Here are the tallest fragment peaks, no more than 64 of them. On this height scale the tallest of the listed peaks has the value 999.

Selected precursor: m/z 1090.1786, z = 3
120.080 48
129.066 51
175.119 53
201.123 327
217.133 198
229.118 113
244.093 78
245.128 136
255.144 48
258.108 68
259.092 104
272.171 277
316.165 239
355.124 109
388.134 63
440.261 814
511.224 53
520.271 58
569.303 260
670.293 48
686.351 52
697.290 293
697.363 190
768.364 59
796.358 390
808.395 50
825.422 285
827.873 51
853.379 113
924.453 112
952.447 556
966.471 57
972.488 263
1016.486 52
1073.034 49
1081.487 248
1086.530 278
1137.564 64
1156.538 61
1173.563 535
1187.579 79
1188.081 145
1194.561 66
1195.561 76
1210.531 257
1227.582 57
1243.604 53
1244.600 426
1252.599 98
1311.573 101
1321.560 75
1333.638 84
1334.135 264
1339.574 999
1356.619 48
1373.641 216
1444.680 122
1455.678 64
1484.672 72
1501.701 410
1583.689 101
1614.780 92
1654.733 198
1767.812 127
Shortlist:
1. (pyro)-QRDQGEVGVEEEPFALGAEASNFQQEPAPR (firm)
Chemical formula: C140H210N40O51
Theoretical neutral mass: 3267.5069 Da
Share of listed intensity explained: 88%
Bonds covered: 23 of 29
Protein match: Synaptopodin (SYNPO, Q8N3V7)
Order not fixed by the main ion series: Q1-Q4, G5-E6, P13-F14, P27-A28
Ions assigned: y1 (175.119); y2 (272.171); y4 (440.261); y5 (569.303); y6 (697.363); y7 (825.422); y8 (972.488); y9 (1086.530); y10 (1173.563); y11 (1244.600); y12 (1373.641); y13 (1444.680); y14 (1501.701); y15 (1614.780); b4 (511.224); b6 (697.290); b7 (796.358); b8 (853.379); b9 (952.447); b10 (1081.487); b11 (1210.531); b12 (1339.574); b12++ (670.293); b14 (1583.689); b15 (1654.733); b15++ (827.873); b16 (1767.812); y2-NH3 (255.144); y7-NH3 (808.395); y10-NH3 (1156.538); y11-NH3 (1227.582); y12-NH3 (1356.619); y14-NH3 (1484.672); b12-H2O (1321.560); a7 (768.364); a9 (924.453); a12 (1311.573); internal-GA (129.066); internal-EV-CO (201.123); internal-PF-CO (217.133); internal-EV (229.118); internal-DQ (244.093); internal-PF (245.128); internal-QE (258.108); internal-EE (259.092); internal-PFA (316.165); internal-EEE (388.134); F immonium (120.080)

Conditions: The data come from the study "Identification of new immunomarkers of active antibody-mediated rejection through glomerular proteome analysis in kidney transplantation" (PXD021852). The material is from Homo sapiens. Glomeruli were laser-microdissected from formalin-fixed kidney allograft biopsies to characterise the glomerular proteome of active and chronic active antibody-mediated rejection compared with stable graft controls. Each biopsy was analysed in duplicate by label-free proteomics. The sample: material: laser-microdissected glomeruli from FFPE kidney allograft biopsy. Digest: trypsin. The measurements were made on Orbitrap Fusion Lumos.